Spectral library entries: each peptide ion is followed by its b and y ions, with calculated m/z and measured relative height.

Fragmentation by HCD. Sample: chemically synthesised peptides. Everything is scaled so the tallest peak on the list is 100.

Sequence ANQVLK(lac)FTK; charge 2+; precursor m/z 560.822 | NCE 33
> 147.113 31% (y1)
> 186.087 36% (b2)
> 248.160 22% (y2)
> 298.176 17% (y4++)
> 314.146 33% (b3)
> 354.718 3% (y5++)
> 395.229 49% (y3)
> 413.214 7% (b4)
> 595.345 58% (y4)
> 708.429 100% (y5)
> 807.497 61% (y6)
> 935.556 28% (y7)

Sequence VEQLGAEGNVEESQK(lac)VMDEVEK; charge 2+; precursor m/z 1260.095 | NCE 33
> 147.113 14% (y1)
> 229.118 42% (b2)
> 276.155 29% (y2)
> 357.177 100% (b3)
> 375.224 24% (y3)
> 470.261 22% (b4)
> 504.266 29% (y4)
> 527.282 12% (b5)
> 598.320 14% (b6)
> 619.293 37% (y5)
> 727.362 12% (b7)
> 750.334 81% (y6)
> 849.402 60% (y7)
> 898.427 19% (b9)
> 1049.518 26% (y8)
> 1177.577 15% (y9)
> 1264.609 49% (y10)
> 1393.651 22% (y11)
> 1522.694 57% (y12)
> 1621.763 23% (y13)
> 1792.827 20% (y15)
> 1921.870 16% (y16)

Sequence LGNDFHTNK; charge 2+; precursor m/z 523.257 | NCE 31
> 147.113 78% (y1)
> 171.113 97% (b2)
> 261.156 46% (y2)
> 285.156 31% (b3)
> 323.669 18% (y5++)
> 362.203 77% (y3)
> 381.182 41% (y6++)
> 400.183 29% (b4)
> 438.204 46% (y7++)
> 466.715 81% (y8++)
> 499.262 65% (y4)
> 646.331 77% (y5)
> 684.310 6% (b6)
> 761.358 96% (y6)
> 785.358 2% (b7)
> 875.401 35% (y7)
> 899.401 7% (b8)
> 932.422 100% (y8)

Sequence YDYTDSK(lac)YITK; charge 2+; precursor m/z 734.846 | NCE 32
> 147.113 71% (y1)
> 248.160 85% (y2)
> 279.098 100% (b2)
> 361.245 54% (y3)
> 442.161 22% (b3)
> 524.308 20% (y4)
> 543.209 12% (b4)
> 595.801 14% (y9++)
> 653.314 1% (y10++)
> 658.235 3% (b5)
> 724.424 26% (y5)
> 811.456 50% (y6)
> 926.483 71% (y7)
> 945.384 11% (b7)
> 1027.531 75% (y8)
> 1108.447 4% (b8)
> 1190.594 46% (y9)
> 1305.621 47% (y10)

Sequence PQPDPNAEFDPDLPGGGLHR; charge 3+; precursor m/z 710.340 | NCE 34
> 175.119 15% (y1)
> 226.119 24% (b2)
> 312.178 3% (y2)
> 347.193 34% (y7++)
> 403.735 4% (y8++)
> 438.198 17% (b4)
> 482.283 2% (y4)
> 509.775 4% (y10++)
> 539.305 5% (y5)
> 596.326 24% (y6)
> 640.823 8% (y12++)
> 649.294 6% (b6)
> 693.379 100% (y7)
> 720.331 11% (b7)
> 806.463 19% (y8)
> 846.410 2% (y16++)
> 849.374 10% (b8)
> 921.490 9% (y9)
> 996.442 4% (b9)
> 1018.543 38% (y10)
> 1111.469 11% (b10)
> 1133.570 7% (y11)
> 1280.638 6% (y12)
> 1323.549 9% (b12)
> 1409.681 3% (y13)
> 1436.633 1% (b13)
> 1480.718 1% (y14)

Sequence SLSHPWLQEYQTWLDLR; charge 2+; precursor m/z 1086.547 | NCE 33
> 175.119 100% (y1)
> 201.123 34% (b2)
> 288.155 23% (b3)
> 288.203 95% (y2)
> 425.214 25% (b4)
> 803.441 22% (y6)
> 1223.605 20% (y9)
> 1351.664 21% (y10)
> 1464.748 34% (y11)
> 1747.880 75% (y13)

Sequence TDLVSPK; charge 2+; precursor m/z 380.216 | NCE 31
> 147.113 100% (y1)
> 217.082 32% (b2)
> 244.166 29% (y2)
> 330.166 3% (b3)
> 331.198 22% (y3)
> 429.234 1% (b4)
> 430.266 18% (y4)
> 516.266 2% (b5)
> 543.350 31% (y5)
> 658.377 13% (y6)

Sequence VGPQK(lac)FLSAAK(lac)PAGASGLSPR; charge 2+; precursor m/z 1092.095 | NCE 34
> 157.097 4% (b2)
> 175.119 23% (y1)
> 272.172 13% (y2)
> 359.204 8% (y3)
> 382.208 12% (b4)
> 529.309 4% (y5)
> 582.325 9% (b5)
> 616.341 9% (y6)
> 687.378 5% (y7)
> 729.393 7% (b6)
> 744.400 13% (y8)
> 815.437 4% (y9)
> 842.477 3% (b7)
> 912.490 100% (y10)
> 1000.546 4% (b9)
> 1112.606 28% (y11)
> 1183.643 39% (y12)
> 1254.680 35% (y13)
> 1341.712 64% (y14)
> 1454.796 39% (y15)
> 1601.865 45% (y16)
> 1801.981 14% (y17)

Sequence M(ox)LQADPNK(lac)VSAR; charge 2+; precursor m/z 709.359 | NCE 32
> 175.119 100% (y1)
> 246.156 4% (y2)
> 261.127 15% (b2)
> 333.188 15% (y3)
> 389.185 24% (b3)
> 422.238 3% (y7++)
> 432.257 11% (y4)
> 460.222 3% (b4)
> 575.249 6% (b5)
> 632.373 5% (y5)
> 746.416 2% (y6)
> 843.468 36% (y7)
> 958.495 6% (y8)
> 1029.532 9% (y9)
> 1085.530 1% (b9)
> 1157.591 6% (y10)

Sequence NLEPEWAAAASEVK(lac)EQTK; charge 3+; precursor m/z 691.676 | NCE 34
> 147.113 39% (y1)
> 228.134 86% (b2)
> 248.160 21% (y2)
> 357.177 59% (b3)
> 376.219 19% (y3)
> 402.727 7% (y6++)
> 505.262 63% (y4)
> 705.378 100% (y5)
> 769.352 18% (b6)
> 804.446 66% (y6)
> 840.389 34% (b7)
> 911.426 21% (b8)
> 933.489 42% (y7)
> 982.463 8% (b9)
> 1020.521 86% (y8)
> 1091.558 56% (y9)
> 1162.595 43% (y10)
> 1233.632 32% (y11)
> 1304.669 17% (y12)
> 1490.749 10% (y13)